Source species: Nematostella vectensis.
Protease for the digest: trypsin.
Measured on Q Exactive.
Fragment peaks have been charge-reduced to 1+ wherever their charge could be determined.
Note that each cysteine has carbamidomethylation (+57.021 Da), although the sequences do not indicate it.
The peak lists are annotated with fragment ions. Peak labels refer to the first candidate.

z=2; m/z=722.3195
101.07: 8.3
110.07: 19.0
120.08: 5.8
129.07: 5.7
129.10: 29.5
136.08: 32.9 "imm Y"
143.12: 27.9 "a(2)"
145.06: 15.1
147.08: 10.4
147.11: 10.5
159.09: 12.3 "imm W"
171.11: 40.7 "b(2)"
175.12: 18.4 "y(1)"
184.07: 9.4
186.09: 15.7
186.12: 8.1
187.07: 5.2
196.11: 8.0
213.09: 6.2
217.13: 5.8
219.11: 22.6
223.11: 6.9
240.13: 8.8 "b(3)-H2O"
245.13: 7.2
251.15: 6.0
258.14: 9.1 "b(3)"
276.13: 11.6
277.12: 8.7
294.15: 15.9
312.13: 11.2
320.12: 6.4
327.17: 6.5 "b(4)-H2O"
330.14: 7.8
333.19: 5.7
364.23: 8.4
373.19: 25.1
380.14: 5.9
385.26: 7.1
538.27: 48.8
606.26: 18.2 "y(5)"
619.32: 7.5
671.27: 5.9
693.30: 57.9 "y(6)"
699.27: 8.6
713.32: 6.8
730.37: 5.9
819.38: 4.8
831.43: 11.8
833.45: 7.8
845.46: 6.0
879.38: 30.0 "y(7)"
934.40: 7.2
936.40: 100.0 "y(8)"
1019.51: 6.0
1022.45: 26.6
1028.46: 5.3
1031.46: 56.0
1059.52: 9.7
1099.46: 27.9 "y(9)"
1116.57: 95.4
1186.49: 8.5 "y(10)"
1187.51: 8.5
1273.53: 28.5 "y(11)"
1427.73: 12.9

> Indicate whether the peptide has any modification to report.
No modifications to list.

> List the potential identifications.
  VASSYGWSGNMER: 0.99

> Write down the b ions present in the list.
b2 and b3.

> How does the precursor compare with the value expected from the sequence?
Error in ppm: -0.3 (calculated m/z 722.3197).